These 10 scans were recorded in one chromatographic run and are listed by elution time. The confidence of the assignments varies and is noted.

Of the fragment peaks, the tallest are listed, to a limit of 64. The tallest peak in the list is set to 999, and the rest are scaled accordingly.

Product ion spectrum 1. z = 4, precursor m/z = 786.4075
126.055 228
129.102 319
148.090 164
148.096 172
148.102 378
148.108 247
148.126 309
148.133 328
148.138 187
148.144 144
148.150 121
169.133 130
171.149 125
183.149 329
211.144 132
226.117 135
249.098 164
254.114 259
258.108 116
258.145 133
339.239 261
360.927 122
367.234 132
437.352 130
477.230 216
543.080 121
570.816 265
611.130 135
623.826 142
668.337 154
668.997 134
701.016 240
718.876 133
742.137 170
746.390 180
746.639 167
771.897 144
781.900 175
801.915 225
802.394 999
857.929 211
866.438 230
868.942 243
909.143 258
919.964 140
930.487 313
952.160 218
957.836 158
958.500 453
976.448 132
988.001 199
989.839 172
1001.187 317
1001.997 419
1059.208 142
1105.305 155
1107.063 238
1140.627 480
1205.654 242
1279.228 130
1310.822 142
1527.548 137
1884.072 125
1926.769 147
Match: (+42.01)-TQENEIKRPIQDLEHEPIKPLDNSEK - 0.60
Peak identities:
y4: 477.230
y7: 802.394
y8: 930.487
y10: 1140.627
y10^2+: 570.816
y24^3+: 957.836
b14^2+: 868.942
b16^2+: 1001.997
b16^3+: 668.337
b18^2+: 1107.063
y1-18: 129.102
y2-18: 258.145
b2-18: 254.114
p-18^4+: 781.900
int. PIK: 339.239

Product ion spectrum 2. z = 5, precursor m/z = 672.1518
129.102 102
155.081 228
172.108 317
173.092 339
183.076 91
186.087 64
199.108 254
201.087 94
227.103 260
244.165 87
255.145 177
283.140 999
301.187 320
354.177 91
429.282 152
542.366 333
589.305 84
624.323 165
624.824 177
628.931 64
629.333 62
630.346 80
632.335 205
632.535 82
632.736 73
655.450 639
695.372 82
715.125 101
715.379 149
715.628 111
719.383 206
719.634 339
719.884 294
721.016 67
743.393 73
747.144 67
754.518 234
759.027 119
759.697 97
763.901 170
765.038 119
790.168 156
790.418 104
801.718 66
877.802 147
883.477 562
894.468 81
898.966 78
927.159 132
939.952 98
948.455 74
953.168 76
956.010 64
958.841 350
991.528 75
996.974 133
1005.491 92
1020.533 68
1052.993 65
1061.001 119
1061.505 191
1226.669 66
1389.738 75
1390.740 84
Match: EAPGQPEPVRTVDALGNVHYDDNQVILKGPK - 0.90
Peak identities:
y2: 244.165
y3: 301.187
y4: 429.282
y5: 542.366
y6: 655.450
y7: 754.518
y11: 1226.669
y12: 1389.738
y12^2+: 695.372
y13^2+: 763.901
y16^2+: 898.966
y24^3+: 883.477
y26^3+: 958.841
y28^3+: 1020.533
b2: 201.087
y1-18: 129.102
b2-18: 183.076
a2: 173.092
int. PGQ: 283.140
int. APGQ: 354.177
y12 iso1: 1390.740

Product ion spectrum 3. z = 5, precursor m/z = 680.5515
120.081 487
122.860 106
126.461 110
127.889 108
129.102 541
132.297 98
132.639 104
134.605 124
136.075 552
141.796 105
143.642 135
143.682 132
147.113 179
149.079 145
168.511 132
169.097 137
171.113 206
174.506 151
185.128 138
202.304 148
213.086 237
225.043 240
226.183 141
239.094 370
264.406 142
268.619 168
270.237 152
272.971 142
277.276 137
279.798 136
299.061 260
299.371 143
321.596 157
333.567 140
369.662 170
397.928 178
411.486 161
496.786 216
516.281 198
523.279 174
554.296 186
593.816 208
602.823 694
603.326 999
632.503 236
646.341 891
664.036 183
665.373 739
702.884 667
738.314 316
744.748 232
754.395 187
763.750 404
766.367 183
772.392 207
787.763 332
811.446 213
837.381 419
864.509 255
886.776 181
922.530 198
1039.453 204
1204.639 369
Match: FGISEGM(+15.99)VMAAGPGGKDIFLLSPDAGAKPGHQVK - 0.90
Peak identities:
y1: 147.113
y6: 665.373
y8: 864.509
y10^2+: 496.786
y11^2+: 554.296
y12: 1204.639
y12^2+: 602.823
y13^2+: 646.341
y14^2+: 702.884
y22^3+: 744.748
y23^3+: 763.750
b7: 738.314
b8: 837.381
b10: 1039.453
y1-18: 129.102
y12-18^2+: 593.816
int. GI: 171.113
int. PD: 213.086
imm(F): 120.081
y12^2+ iso1: 603.326

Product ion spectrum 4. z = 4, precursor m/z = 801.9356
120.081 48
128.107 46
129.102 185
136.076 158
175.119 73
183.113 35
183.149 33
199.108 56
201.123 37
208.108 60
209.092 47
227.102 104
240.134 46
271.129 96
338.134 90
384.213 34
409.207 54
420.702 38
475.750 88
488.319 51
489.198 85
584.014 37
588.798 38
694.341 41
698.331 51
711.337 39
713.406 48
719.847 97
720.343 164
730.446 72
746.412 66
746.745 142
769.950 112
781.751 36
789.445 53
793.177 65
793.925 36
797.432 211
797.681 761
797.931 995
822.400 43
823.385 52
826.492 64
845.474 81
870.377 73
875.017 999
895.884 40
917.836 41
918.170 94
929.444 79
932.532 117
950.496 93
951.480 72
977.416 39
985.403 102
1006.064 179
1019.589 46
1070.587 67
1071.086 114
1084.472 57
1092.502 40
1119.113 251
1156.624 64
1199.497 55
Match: QPEVKEEKPEFDPILLRPVDDLELTVR - 0.99
Peak identities:
y1: 175.119
y4: 488.319
y6: 730.446
y7: 845.474
y10: 1156.624
y12^2+: 713.406
y13^2+: 769.950
y14^2+: 826.492
y15^2+: 875.017
y16^2+: 932.532
y17^2+: 1006.064
y18^2+: 1070.587
y19^2+: 1119.113
y19^3+: 746.412
y23^3+: 917.836
b2-18: 208.108
b2-17: 209.092
b3-17: 338.134
b6-17: 694.341
b7-18: 822.400
b7-17: 823.385
b8-18: 950.496
b8-17: 951.480
b8-18^2+: 475.750
b10-18^2+: 588.798
b12-18^2+: 719.847
b12-17^2+: 720.343
p-18^4+: 797.432
p-17^4+: 797.681
int. TV-18: 183.113
int. PE-28: 199.108
int. TV: 201.123
int. PE: 227.102
int. PEFD: 489.198
imm(F): 120.081
y19^3+ iso1: 746.745
p-17^4+ iso1: 797.931
y23^3+ iso1: 918.170
y18^2+ iso1: 1071.086

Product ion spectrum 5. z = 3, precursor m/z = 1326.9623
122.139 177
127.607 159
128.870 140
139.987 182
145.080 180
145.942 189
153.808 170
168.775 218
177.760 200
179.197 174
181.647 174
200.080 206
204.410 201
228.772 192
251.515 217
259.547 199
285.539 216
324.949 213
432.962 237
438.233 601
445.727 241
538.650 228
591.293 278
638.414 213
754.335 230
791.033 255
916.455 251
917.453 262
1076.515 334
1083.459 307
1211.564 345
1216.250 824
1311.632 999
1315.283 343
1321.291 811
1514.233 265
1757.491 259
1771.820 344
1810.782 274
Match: AFDTRPEVKEQVQSMGAEFLELDFKEEAGSGDGYAK - 0.60
Peak identities:
y4: 438.233
y8: 754.335
y11: 1083.459
y12: 1211.564
b5: 591.293
b8: 916.455
p-17^3+: 1321.291
b8 iso1: 917.453

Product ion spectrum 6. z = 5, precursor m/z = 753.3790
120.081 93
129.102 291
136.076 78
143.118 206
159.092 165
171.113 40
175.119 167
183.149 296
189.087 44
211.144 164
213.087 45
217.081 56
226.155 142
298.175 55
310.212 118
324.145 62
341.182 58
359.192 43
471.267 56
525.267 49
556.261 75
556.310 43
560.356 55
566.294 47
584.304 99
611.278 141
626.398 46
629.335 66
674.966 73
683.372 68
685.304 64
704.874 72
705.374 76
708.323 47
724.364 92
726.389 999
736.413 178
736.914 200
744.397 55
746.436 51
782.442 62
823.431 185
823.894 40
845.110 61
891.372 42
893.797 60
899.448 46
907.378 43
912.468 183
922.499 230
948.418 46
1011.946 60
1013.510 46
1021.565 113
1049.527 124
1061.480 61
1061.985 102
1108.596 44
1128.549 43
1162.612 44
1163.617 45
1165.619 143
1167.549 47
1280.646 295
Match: GIPLSEEEETFDWSHGHLQVPLVIHWPGTPAQR - 0.90
Peak identities:
y1: 175.119
y4: 471.267
y6: 629.335
y7: 726.389
y8: 912.468
y9: 1049.527
y9^2+: 525.267
y10: 1162.612
y13^2+: 736.413
b2: 171.113
a2: 143.118
int. PLS: 298.175
int. VPL: 310.212
int. PLSEE: 556.261
int. PLVIH: 560.356
int. PLSEEE: 685.304
int. PLVIHW: 746.436
imm(F): 120.081
imm(W): 159.092
y13^2+ iso1: 736.914
y10 iso1: 1163.617

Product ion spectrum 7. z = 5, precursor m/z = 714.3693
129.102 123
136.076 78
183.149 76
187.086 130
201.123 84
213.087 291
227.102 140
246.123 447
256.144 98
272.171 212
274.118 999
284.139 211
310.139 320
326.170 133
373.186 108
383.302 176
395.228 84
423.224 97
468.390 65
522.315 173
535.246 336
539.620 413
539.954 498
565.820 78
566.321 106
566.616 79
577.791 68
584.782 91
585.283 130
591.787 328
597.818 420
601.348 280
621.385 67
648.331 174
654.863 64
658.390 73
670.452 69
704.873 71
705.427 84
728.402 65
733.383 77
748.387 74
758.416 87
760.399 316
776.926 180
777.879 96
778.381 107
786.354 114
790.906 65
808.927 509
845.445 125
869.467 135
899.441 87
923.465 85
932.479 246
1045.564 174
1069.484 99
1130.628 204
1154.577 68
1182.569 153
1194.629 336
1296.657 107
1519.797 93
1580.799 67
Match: SWVPWPHVHAEDIILGNPPDIPEVTM(+15.99)VHLPR - 0.90
Peak identities:
y2: 272.171
y4: 522.315
y5: 621.385
y7: 869.467
y10: 1194.629
y10^2+: 597.818
y13: 1519.797
y13^2+: 760.399
y14^2+: 808.927
y14^3+: 539.620
b2: 274.118
b3: 373.186
b13^2+: 777.879
y10-64: 1130.628
y10-64^2+: 565.820
y13-64^2+: 728.402
y14-64^2+: 776.926
a2: 246.123
int. PPD: 310.139
int. PDI: 326.170
int. PPDI: 423.224
y14^3+ iso1: 539.954
y10-64^2+ iso1: 566.321
b13^2+ iso1: 778.381

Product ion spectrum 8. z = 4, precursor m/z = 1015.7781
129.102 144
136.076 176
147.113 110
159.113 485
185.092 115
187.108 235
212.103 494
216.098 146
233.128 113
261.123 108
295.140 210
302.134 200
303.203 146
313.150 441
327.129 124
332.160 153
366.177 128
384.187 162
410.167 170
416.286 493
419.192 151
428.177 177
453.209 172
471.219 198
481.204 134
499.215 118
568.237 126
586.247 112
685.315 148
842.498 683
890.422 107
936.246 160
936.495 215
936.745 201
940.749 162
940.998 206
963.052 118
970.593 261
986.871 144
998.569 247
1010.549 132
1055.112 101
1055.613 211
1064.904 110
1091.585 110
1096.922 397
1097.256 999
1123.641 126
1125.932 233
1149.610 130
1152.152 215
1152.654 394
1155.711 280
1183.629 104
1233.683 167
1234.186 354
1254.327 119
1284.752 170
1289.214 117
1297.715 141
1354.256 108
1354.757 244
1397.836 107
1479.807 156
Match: SVDPNTASPYASYLQYGHIAGIDEILEGKKPITDLGVK - 0.99
Peak identities:
y1: 147.113
y3: 303.203
y4: 416.286
y8: 842.498
y9: 970.593
y11: 1155.711
y12: 1284.752
y13: 1397.836
y18^2+: 963.052
y19^2+: 998.569
y20^2+: 1055.112
y21^2+: 1123.641
y22^2+: 1152.152
y23^2+: 1233.683
y24^2+: 1297.715
y25^2+: 1354.256
y30^3+: 1096.922
y31^3+: 1125.932
y32^3+: 1149.610
b2: 187.108
b3: 302.134
b7: 685.315
y1-18: 129.102
a2: 159.113
int. SP: 185.092
int. PN: 212.103
int. NT: 216.098
int. PY-28: 233.128
int. PY: 261.123
int. PNT-18: 295.140
int. PNT: 313.150
int. DPN: 327.129
int. PYA: 332.160
int. PNTA: 384.187
int. ASPY: 419.192
int. DPNT: 428.177
int. PNTAS: 471.219
imm(Y): 136.076
y20^2+ iso1: 1055.613
y30^3+ iso1: 1097.256
y22^2+ iso1: 1152.654
y23^2+ iso1: 1234.186
y25^2+ iso1: 1354.757

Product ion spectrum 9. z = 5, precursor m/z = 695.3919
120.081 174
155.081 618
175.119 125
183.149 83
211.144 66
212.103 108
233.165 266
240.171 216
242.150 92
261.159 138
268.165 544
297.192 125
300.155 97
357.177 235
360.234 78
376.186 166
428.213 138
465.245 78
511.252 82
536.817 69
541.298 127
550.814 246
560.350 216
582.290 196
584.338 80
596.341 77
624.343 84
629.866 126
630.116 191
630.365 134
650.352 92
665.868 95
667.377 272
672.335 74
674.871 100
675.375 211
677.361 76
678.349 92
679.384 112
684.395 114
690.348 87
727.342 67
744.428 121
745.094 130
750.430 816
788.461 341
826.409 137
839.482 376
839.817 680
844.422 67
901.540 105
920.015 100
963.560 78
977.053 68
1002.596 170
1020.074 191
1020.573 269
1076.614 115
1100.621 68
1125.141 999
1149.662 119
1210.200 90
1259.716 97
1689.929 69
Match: FIDVGTGPGLPGIPLSIVRPEAHFTLLDSLGKR - 0.99
Peak identities:
y1: 175.119
y3: 360.234
y5: 560.350
y6: 675.375
y7: 788.461
y8: 901.540
y9: 1002.596
y10: 1149.662
y12^2+: 679.384
y16^2+: 920.015
y18^2+: 1020.074
y19^2+: 1076.614
y20^2+: 1125.141
y20^3+: 750.430
y22^2+: 1210.200
y23^3+: 839.482
b2: 261.159
b3: 376.186
b7: 690.348
b9: 844.422
b7-18: 672.335
b9-18: 826.409
a2: 233.165
int. GP: 155.081
int. LP-28: 183.149
int. LP: 211.144
int. GPG: 212.103
int. PGL: 268.165
imm(F): 120.081
y23^3+ iso1: 839.817
y18^2+ iso1: 1020.573

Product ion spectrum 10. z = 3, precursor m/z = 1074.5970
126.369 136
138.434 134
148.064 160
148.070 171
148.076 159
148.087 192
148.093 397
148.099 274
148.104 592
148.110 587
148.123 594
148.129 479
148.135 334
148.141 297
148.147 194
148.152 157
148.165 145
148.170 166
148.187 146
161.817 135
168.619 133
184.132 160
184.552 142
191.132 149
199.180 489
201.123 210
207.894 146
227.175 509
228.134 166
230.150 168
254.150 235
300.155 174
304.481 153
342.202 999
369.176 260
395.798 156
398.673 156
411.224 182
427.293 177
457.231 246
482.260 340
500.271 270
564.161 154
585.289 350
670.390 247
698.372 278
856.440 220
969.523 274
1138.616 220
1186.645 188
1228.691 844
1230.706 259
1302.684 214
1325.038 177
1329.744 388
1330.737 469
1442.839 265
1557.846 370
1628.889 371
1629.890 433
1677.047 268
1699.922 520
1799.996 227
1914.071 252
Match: IIDLSAIQDEVILVAADLTPSETAQLNLKK - 0.90
Peak identities:
y11: 1228.691
y12: 1329.744
y14: 1557.846
y15: 1628.889
y16: 1699.922
b2: 227.175
b3: 342.202
b9: 969.523
a2: 199.180
int. ADL: 300.155
int. DEVI: 457.231
y12 iso1: 1330.737
y15 iso1: 1629.890

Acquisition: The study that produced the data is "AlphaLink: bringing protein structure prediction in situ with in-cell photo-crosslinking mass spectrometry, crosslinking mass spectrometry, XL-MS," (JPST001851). Biological source: Escherichia coli. Escherichia coli K12 cells were grown with the photo-reactive amino acid photo-leucine and UV crosslinked in vivo; the membrane fraction was digested and crosslinked peptides enriched by strong cation exchange and size-exclusion chromatography. The crosslinks serve as distance restraints for AlphaLink, a modified AlphaFold2 that integrates experimental contacts into structure prediction. The sample: run type: fraction series; strain: K12; material: cells; treatment: photo-leucine labelling and in-cell UV crosslinking; dose: 0.75 mM photo-leucine; time: 22 h growth; medium: M9 minimal medium with 0.2% glucose; extract: membrane fraction, crosslinked peptides enriched by SCX and SEC; fraction: SCX20_SEC6. Peptides were generated by digestion with trypsin. These spectra were measured on Orbitrap Fusion Lumos.